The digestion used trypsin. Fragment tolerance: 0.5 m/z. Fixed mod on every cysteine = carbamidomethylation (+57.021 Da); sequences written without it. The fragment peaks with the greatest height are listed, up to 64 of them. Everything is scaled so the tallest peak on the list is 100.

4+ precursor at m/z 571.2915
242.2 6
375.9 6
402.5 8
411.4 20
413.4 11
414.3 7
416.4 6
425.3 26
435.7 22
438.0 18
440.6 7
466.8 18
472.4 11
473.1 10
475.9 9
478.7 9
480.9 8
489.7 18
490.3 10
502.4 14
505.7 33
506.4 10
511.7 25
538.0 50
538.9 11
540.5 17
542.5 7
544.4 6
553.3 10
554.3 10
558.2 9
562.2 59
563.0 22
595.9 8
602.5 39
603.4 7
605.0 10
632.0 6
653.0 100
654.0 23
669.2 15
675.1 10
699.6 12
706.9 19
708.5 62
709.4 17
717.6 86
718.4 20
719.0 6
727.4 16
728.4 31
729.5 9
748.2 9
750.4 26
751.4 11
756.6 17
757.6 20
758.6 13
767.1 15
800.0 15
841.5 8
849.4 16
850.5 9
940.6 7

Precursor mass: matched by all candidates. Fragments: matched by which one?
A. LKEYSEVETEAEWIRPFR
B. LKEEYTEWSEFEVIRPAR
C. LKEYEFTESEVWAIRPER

Answer: A

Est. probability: 0.99
Fragment annotation: 242.2: b2 | 375.9: b6(2+) | 425.3: b7(2+) | 438.0: y6(2+) | 502.4: y7(2+) | 538.0: y8(2+) | 540.5: b9(2+) | 602.5: y9(2+) | 605.0: b10(2+) | 653.0: y10(2+) | 708.5: y11-H2O(2+) | 717.6: y11(2+) | 750.4: b6 | 751.4: b6 isotope | 767.1: y12(2+) | 849.4: b7 | 850.5: b7 isotope